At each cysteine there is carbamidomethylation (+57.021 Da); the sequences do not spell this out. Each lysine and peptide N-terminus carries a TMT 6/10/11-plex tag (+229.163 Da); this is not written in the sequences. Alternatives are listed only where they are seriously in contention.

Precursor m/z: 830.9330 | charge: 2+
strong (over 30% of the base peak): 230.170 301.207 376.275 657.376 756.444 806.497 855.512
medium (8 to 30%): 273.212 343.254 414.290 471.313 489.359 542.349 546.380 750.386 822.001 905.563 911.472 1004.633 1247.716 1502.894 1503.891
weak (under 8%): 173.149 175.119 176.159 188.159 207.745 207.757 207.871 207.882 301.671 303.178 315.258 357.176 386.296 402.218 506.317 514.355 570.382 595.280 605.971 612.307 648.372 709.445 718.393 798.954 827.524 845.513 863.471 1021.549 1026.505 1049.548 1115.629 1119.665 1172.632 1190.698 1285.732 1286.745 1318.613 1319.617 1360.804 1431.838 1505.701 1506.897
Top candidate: LYEDLWPGGPER, probable
Modifications: only the fixed ones
Calculated monoisotopic mass: 1659.8460 Da
Error: +3.3 ppm
Matched intensity: 18%
Backbone bonds with an ion: 7 of 11
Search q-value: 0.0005
Stretches of unproven order: P7-E11
Explained peaks: 175.119 y1, 612.307 y6, 911.472 y8, 1026.505 y9, 1318.613 y11, 343.254 b1, 506.317 b2, 750.386 b4, 863.471 b5, 1049.548 b6, 595.280 y6-NH3, 315.258 a1, 1021.549 a6, 230.170 tag ion, 1319.617 y11 isotope

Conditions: The sample is from Oceanidesulfovibrio marinus. Cells lysed by sonication in 8 M urea; reduced, alkylated, trypsin digested; TMT labelled, pooled; high-pH reverse-phase fractionation; nanoLC-MS/MS on Q Exactive Plus, NSI positive mode, data-dependent acquisition. Sample details: run type: fraction series; strain: CS1; material: cells. The protease here was trypsin. Measured on Q Exactive Plus (HCD).